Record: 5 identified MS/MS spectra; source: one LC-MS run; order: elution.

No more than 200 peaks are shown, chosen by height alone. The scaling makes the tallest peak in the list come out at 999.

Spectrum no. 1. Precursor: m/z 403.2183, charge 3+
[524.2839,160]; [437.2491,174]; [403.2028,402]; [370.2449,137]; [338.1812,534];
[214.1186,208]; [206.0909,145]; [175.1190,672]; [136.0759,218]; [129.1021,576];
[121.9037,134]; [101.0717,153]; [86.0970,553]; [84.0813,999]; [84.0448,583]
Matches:
#1 KGAIADQSVYR | 99%
Precursor mass error: -2.2 ppm
Intensity explained: 74%
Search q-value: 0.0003
Order not fixed by the main ion series: K1-I4, A5-Q7
Matched peaks:
y1+: 175.1190
y2+: 338.1812
y3+: 437.2491
y4+: 524.2839
b4+: 370.2449
imm Q-NH3: 84.0448
imm K-NH3: 84.0813
imm L/I: 86.0970
imm Q: 101.0717
imm Y: 136.0759

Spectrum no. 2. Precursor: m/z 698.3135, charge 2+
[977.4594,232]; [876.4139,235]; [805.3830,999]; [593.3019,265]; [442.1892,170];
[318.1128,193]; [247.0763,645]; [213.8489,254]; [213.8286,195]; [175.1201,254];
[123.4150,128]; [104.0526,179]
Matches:
#1 MDATTAPDAEFAR | 99%
Precursor mass error: -0.8 ppm
Intensity explained: 80%
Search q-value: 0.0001
Order not fixed by the main ion series: M1-D2, P7-D8, A9-A12
Matched peaks:
y1+: 175.1201
y5+: 593.3019
y7+: 805.3830
y8+: 876.4139
y9+: 977.4594
b2+: 247.0763
b3+: 318.1128
imm M: 104.0526

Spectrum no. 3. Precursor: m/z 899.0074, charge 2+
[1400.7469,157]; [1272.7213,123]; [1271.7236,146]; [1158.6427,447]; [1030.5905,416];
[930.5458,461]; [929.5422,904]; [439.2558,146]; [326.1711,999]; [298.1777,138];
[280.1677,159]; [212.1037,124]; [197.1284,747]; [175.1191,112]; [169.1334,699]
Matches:
#1 VTPVEIQTPVTSTIGVR | 90%
Precursor mass error: -2.3 ppm
Intensity explained: 98%
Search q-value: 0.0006
Order not fixed by the main ion series: V1-P3, P9-V16
Matched peaks:
y1+: 175.1191
y9+: 929.5422
y10+: 1030.5905
y11+: 1158.6427
y12+: 1271.7236
y13+: 1400.7469
b3+: 298.1777
b3-H2O+: 280.1677
internal PV-CO: 169.1334
internal PV: 197.1284
internal PVE: 326.1711
internal PVEI: 439.2558
y9+ isotope: 930.5458
y12+ isotope: 1272.7213

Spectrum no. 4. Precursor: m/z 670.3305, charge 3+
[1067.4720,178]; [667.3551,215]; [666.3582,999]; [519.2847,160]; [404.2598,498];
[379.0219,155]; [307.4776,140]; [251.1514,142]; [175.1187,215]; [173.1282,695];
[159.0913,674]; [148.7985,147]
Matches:
#1 SLWEHLDADYIFDKTR | 90%
Precursor mass error: +0.3 ppm
Intensity explained: 84%
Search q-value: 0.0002
Order not fixed by the main ion series: S1-D9, Y10-I11, K14-T15
Matched peaks:
y1+: 175.1187
y3+: 404.2598
y4+: 519.2847
y5+: 666.3582
b9+: 1067.4720
a2+: 173.1282
internal HL: 251.1514
imm W: 159.0913

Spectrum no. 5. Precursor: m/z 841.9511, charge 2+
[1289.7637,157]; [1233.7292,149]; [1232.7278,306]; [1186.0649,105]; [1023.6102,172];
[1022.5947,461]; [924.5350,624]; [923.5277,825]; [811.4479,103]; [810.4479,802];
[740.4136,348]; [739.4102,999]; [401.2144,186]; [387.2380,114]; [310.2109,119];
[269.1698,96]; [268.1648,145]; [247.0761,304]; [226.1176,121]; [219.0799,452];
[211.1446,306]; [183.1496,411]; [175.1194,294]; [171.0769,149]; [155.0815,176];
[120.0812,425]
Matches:
#1 DMFGPLVLAPQLPER | 99%
Precursor mass error: +0.9 ppm
Intensity explained: 92%
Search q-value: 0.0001
Order not fixed by the main ion series: D1-M2, P5-L6, P10-L12, P13-E14
Matched peaks:
y1+: 175.1194
y3+: 401.2144
y6+: 739.4102
y7+: 810.4479
y8+: 923.5277
y9+: 1022.5947
y11+: 1232.7278
y12+: 1289.7637
b2+: 247.0761
a2+: 219.0799
internal GP: 155.0815
internal PL-CO: 183.1496
internal PL: 211.1446
internal PQ: 226.1176
internal GPL: 268.1648
internal PLV: 310.2109
imm F: 120.0812
y6+ isotope: 740.4136
y7+ isotope: 811.4479
y8+ isotope: 924.5350
y11+ isotope: 1233.7292

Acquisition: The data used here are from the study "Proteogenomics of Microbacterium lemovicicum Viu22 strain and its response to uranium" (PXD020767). The sample was obtained from Microbacterium sp. LEw-1055. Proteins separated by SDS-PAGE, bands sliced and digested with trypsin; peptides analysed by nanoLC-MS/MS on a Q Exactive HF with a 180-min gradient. Protease: trypsin. The instrument was Q Exactive HF.